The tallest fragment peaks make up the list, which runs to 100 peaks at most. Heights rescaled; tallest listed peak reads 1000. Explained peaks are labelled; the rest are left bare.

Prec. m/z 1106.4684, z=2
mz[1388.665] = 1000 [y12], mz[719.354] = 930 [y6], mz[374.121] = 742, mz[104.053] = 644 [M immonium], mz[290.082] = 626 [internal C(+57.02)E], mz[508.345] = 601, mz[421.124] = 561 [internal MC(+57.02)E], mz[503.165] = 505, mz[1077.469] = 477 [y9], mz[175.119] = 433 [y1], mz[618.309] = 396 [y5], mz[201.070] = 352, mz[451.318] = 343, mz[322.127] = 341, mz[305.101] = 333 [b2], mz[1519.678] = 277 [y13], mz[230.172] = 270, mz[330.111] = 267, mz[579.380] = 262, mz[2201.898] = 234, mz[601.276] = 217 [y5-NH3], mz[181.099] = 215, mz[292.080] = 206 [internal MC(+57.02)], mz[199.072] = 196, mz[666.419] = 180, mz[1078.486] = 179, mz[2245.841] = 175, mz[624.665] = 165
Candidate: (+42.01)-MMC(+57.02)EVMPTINEDTPMSQR, probability 90%
Modifications: acetylation on the N-terminus and carbamidomethylation on C3; Calculated monoisotopic mass: 2210.9139 Da; Precursor error: +3.8 ppm; Explained intensity: 55%; Order taken from the database: M1-M2, C3-V5, P7-I9, N10-D12, P14-Q17

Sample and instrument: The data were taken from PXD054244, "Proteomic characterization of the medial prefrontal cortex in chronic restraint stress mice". Sample source (organism): Mus musculus. Sample details: material: medial prefrontal cortex. The peptides result from digestion with trypsin. Mass spectrometer used: Orbitrap Fusion Lumos.